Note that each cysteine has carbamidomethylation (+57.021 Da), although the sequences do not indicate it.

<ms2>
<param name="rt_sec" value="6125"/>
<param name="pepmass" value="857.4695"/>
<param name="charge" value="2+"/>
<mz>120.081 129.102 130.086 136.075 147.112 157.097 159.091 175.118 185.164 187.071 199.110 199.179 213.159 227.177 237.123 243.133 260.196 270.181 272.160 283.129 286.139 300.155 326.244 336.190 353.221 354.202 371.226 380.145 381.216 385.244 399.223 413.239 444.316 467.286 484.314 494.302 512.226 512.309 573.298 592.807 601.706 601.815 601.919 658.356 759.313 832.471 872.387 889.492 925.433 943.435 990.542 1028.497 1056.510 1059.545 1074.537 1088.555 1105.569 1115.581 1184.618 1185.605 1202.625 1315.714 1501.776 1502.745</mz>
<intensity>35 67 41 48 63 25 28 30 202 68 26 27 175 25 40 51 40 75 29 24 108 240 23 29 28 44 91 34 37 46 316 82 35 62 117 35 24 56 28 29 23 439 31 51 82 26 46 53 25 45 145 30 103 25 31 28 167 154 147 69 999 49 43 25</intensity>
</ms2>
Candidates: {"LVGELPN[Deamidated]GTTATDLALK": "98%"}
Mods: deamidation on N7
Precursor mass error: +2.8 ppm
Explained intensity: 76%
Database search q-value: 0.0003
From protein: Aconitate hydratase (BATR1942_07030, A0ABM5LX00)
Protein positions: 260-276
Observed mass: 1712.924 Da
Explained peaks: 129.10 y1-H2O+; 130.09 y1-NH3+; 147.11 y1+; 157.10 int VG; 185.16 a2+; 187.07 int GE; 213.16 b2+; 243.13 int EL; 260.20 y2+; 270.18 b3+; 286.14 int VGE; 300.16 int GEL; 371.23 a4+; 381.22 b4-H2O+; 399.22 b4+; 413.24 int DLAL; 444.32 y4+; 484.31 a5+; 494.30 b5-H2O+; 512.31 b5+; 592.81 y12-H2O++; 601.82 y12++; 658.36 y13++; 832.47 y8+; 990.54 y10+; 1088.56 y11-NH3+; 1105.57 y11+; 1184.62 y12-H2O+; 1185.61 y12-NH3+; 1202.63 y12+; 1315.71 y13+; 1501.78 y15+

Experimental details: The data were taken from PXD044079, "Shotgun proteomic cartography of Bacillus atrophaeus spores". Species: Bacillus atrophaeus ATCC 9372. Experimental condition: strain: ATCC 9372; material: spores; extract: SDS-PAGE single band, trypsin digest. Digested with trypsin. The data come from Q Exactive HF.